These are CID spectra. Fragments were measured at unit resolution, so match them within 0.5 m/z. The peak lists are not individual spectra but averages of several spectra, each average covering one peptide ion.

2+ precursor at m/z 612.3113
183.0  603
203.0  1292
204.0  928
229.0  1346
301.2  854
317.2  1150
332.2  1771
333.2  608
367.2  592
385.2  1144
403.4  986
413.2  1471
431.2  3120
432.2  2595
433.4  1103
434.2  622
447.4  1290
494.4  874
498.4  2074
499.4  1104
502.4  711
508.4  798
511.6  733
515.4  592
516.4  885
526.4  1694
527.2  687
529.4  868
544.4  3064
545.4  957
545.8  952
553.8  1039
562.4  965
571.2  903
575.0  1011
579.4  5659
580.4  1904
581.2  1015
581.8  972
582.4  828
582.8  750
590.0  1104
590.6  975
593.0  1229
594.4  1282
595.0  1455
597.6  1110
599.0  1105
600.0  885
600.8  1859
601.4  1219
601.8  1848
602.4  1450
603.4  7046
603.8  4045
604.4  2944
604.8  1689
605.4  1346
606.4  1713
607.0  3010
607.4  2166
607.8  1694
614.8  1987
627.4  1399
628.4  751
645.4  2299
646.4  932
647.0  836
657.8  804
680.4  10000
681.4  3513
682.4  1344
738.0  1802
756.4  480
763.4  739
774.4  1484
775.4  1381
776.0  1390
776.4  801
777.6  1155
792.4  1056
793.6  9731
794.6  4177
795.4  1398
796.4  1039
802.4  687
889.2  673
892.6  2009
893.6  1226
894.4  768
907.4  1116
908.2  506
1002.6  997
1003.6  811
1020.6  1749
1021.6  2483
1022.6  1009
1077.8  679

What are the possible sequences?
SDEVLTFDIGK
Confidence: 99%

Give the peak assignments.
y3: 317.2
y5: 579.4
y6: 680.4
y7: 793.6
y8: 892.6
y9: 1021.6
y9 2+: 511.6
b2: 203.0
b3: 332.2
b4: 431.2
b5: 544.4
b6: 645.4
b7: 792.4
b8: 907.4
b9: 1020.6
y5-NH3: 562.4
y9-H2O 2+: 502.4
b4-H2O: 413.2
b6-H2O: 627.4
b7-H2O: 774.4
b9-H2O: 1002.6
precursor-H2O 2+: 603.4
b5 isotope: 545.4
y5 isotope: 580.4
b6 isotope: 646.4
y6 isotope: 681.4
y7 isotope: 794.6
y8 isotope: 893.6
y9 isotope: 1022.6

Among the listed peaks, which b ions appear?
b2, b3, b4, b5, b6, b7, b8 and b9.

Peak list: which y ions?
y3, y5, y6, y7, y8 and y9.

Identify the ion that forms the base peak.
Assignment for m/z 680.4: y6, i.e. the last 6 residues (TFDIGK), charge 1+.